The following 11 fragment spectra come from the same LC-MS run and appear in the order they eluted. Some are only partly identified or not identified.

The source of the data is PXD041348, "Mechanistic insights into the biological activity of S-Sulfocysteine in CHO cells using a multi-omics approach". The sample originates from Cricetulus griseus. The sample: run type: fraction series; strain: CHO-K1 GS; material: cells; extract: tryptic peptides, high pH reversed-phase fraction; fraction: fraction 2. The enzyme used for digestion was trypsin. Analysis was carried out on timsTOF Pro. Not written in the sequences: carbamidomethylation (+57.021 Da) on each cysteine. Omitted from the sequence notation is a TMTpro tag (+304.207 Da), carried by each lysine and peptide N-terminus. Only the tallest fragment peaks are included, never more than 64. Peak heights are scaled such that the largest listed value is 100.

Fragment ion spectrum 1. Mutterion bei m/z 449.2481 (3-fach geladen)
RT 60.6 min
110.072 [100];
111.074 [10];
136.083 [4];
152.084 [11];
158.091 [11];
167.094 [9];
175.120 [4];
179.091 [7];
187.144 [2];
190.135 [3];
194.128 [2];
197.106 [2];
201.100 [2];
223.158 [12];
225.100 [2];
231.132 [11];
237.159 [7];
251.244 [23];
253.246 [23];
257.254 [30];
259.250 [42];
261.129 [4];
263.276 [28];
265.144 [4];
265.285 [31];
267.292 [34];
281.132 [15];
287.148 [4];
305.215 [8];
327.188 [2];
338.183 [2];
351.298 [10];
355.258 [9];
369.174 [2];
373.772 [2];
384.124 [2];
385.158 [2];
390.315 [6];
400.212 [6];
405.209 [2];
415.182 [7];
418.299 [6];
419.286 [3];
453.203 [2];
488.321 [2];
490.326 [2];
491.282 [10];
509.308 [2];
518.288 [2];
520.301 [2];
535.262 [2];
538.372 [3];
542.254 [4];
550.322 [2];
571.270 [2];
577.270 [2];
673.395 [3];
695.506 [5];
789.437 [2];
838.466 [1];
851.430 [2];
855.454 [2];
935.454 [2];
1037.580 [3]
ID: no reliable match

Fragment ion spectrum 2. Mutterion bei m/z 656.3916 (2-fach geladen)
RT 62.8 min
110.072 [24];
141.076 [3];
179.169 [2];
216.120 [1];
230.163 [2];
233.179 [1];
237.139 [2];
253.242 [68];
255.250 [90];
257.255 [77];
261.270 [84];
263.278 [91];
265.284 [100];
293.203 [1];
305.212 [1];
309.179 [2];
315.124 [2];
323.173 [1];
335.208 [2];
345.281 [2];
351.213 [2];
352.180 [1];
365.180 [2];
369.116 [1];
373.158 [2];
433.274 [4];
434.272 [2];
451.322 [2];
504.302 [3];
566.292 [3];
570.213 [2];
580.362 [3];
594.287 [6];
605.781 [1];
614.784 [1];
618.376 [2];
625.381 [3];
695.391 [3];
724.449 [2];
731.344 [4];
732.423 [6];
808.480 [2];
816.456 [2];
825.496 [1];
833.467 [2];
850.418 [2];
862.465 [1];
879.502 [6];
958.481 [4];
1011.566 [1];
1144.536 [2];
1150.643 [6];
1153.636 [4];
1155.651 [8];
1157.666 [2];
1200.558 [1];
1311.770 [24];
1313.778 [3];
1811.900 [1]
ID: AGALDEK
Match confidence: 0.60
Peak identities:
- 433.27: b_2
- 451.32: y_1
- 504.30: b_3
- 580.36: y_2
- 695.39: y_3
- 732.42: b_5
- 808.48: y_4
- 879.50: y_5

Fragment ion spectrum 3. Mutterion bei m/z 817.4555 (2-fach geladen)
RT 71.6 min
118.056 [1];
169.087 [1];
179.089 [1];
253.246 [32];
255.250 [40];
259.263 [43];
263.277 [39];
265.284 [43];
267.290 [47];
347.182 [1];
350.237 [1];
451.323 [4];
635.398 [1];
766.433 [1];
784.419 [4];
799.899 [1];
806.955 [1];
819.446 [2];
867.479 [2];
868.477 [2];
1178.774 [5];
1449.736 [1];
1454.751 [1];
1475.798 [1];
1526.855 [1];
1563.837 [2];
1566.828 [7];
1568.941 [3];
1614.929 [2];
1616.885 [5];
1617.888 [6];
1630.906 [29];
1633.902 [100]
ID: EYGLTNNSK
Match confidence: 0.50
Peak identities:
- 451.32: y_1
- 766.43: y_4
- 867.48: y_5
- 868.48: b_5
- 1633.90: parent

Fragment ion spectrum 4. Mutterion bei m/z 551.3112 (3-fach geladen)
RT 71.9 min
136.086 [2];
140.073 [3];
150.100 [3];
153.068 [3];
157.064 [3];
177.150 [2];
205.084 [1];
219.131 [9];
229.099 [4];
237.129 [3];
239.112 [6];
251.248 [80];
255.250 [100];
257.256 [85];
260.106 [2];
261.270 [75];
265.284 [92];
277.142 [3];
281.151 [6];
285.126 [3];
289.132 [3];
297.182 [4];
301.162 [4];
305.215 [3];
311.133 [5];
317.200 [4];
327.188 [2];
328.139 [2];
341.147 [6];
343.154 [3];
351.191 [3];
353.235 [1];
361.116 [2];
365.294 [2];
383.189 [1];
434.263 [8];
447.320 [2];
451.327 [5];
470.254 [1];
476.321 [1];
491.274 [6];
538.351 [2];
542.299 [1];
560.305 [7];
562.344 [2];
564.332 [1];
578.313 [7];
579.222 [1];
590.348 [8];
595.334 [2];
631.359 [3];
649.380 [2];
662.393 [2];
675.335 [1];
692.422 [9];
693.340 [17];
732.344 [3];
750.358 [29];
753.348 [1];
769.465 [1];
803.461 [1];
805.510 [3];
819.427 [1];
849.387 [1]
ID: EGSDGPLAT(-h2o)SK
Match confidence: 0.35
Peak identities:
- 305.22: intact tag
- 434.26: b_1
- 451.33: y_1
- 491.27: b_2
- 538.35: y_2
- 560.31: b_3-H2O
- 578.31: b_3
- 675.34: b_4-H2O
- 692.42: y_4
- 693.34: b_4
- 732.34: b_5-H2O
- 750.36: b_5
- 805.51: y_5

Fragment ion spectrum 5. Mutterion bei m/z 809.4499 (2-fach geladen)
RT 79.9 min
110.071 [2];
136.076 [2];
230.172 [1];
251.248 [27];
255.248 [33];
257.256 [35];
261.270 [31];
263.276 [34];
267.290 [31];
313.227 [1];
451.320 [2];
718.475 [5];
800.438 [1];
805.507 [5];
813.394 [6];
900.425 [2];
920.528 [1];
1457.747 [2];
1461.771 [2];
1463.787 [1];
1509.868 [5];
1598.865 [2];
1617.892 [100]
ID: YTEDSPGLK
Match confidence: 0.90
Elemental formula: C60[13C]14H118N12[15N]4O23
Backbone bonds with an ion: 4 of 8
Order not fixed by the main ion series: Y1-E3, P6-L8
Peak identities:
- 136.08: immonium Y
- 451.32: y_1
- 718.48: y_4
- 800.44: parent-H2O(2+)
- 805.51: y_5
- 813.39: b_4
- 900.43: b_5
- 920.53: y_6
- 1617.89: parent

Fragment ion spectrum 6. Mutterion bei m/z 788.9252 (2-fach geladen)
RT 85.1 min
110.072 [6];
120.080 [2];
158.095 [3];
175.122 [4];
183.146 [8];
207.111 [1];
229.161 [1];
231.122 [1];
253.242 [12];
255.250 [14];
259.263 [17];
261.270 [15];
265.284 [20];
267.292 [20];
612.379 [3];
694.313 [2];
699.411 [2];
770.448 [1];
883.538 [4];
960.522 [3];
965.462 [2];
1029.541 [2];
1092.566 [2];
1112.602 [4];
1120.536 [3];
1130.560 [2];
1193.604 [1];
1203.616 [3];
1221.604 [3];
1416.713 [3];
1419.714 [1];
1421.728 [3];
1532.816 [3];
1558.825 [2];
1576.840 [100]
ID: CGGDLGTPIQVR
Match confidence: 0.90
Elemental formula: C60[13C]7H114N18[15N]2O21S
Backbone bonds with an ion: 5 of 11
Order not fixed by the main ion series: G2-D4, G6-T7, P8-V11
Peak identities:
- 158.10: y_1-NH3
- 175.12: y_1
- 612.38: y_5
- 694.31: b_4
- 770.45: y_7
- 883.54: y_8
- 965.46: b_7
- 1112.60: y_11
- 1576.84: parent

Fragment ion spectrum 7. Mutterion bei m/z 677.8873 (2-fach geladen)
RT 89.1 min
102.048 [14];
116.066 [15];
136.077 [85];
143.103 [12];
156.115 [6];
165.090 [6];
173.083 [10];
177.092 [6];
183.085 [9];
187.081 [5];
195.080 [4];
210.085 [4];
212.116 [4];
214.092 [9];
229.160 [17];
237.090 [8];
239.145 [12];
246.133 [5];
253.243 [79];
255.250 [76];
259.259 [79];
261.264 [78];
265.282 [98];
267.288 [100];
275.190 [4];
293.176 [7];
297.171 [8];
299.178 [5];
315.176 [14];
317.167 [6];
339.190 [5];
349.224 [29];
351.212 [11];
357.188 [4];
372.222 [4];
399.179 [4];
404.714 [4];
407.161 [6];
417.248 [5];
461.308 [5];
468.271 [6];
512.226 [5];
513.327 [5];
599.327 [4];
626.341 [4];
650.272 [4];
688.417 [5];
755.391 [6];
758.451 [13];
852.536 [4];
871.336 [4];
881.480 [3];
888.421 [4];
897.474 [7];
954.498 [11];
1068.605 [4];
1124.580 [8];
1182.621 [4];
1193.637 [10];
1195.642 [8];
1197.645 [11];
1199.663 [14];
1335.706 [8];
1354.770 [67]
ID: YEASAAGLIR
Match confidence: 0.45
Peak identities:
- 136.08: immonium Y
- 468.27: b_1
- 755.39: b_4
- 758.45: y_8
- 897.47: b_6
- 954.50: b_7
- 1354.77: parent

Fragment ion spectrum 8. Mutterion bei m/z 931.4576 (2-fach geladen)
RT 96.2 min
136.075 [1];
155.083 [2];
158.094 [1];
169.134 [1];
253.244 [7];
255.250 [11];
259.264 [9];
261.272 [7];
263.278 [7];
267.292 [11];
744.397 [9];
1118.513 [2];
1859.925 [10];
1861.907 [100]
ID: FYEQMN(deam)GPVTAGSR
Match confidence: 0.50
Peak identities:
- 136.08: immonium Y
- 158.09: y_1-NH3
- 744.40: b_3
- 1118.51: b_6
- 1861.91: parent

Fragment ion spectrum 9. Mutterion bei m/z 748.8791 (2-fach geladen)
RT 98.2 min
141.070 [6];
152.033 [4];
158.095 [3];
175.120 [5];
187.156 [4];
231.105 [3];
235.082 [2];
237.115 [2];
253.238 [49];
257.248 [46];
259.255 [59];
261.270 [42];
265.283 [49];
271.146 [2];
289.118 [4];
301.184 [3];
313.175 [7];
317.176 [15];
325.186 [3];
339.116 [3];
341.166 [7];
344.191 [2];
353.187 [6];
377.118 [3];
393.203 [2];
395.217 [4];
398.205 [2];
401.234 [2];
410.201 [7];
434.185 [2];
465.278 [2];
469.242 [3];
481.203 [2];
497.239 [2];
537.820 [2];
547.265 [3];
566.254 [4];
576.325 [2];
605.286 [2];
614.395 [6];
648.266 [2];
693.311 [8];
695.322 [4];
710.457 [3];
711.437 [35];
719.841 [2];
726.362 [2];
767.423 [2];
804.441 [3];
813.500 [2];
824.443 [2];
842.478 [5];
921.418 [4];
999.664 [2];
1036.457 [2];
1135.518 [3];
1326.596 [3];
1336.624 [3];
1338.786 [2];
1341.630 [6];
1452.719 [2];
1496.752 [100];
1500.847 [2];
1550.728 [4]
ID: GVDLDACTWR
Match confidence: 0.60
Peak identities:
- 158.10: y_1-NH3
- 175.12: y_1
- 576.33: b_3
- 693.31: y_5
- 804.44: b_5
- 921.42: y_7
- 1036.46: y_8
- 1135.52: y_9
- 1496.75: parent

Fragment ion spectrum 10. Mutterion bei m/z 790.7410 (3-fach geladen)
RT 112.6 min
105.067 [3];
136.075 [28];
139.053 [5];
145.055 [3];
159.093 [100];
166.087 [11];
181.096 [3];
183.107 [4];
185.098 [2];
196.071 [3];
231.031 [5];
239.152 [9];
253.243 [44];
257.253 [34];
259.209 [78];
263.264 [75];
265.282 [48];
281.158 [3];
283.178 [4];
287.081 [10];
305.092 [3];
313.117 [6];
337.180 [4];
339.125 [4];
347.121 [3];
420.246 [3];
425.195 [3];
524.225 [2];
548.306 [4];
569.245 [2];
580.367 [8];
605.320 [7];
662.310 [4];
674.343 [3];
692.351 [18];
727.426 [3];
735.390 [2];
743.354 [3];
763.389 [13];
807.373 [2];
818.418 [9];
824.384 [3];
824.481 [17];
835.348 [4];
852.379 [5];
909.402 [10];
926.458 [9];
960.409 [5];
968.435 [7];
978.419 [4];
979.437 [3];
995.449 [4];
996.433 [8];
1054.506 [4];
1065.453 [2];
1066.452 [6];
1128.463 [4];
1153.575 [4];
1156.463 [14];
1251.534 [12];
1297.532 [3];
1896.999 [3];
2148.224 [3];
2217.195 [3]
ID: NADGTYQVEYTPFEK
Match confidence: 0.90
Elemental formula: C95[13C]14H162N20[15N]4O34
Backbone bonds with an ion: 8 of 14
Order not fixed by the main ion series: N1-D3, G4-T5, E9-T11, E14-K15
Peak identities:
- 136.08: immonium Y
- 580.37: y_2
- 605.32: b_3
- 727.43: y_3
- 735.39: a_5
- 763.39: b_5
- 824.48: y_4
- 926.46: b_6
- 1054.51: b_7
- 1153.58: b_8

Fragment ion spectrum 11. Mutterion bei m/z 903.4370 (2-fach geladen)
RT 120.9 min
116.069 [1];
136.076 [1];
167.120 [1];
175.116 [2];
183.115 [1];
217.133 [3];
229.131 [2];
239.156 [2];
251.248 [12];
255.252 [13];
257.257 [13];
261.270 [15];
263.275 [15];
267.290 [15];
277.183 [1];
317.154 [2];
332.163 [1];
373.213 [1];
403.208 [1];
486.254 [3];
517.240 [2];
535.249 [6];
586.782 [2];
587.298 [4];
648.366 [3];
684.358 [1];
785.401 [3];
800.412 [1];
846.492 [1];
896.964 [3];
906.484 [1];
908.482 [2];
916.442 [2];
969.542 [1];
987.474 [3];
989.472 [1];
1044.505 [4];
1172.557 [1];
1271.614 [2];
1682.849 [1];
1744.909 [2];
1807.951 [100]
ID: SYETMAGAGVPFSAN
Match confidence: 0.90
Elemental formula: C73[13C]7H121N17[15N]2O26S
Backbone bonds with an ion: 7 of 14
Order not fixed by the main ion series: S1-E3, A8-G9, P11-N15
Peak identities:
- 136.08: immonium Y
- 517.24: y_5-H2O
- 535.25: y_5
- 684.36: b_3
- 785.40: b_4
- 916.44: b_5
- 987.47: b_6
- 1044.51: b_7
- 1172.56: b_9
- 1271.61: b_10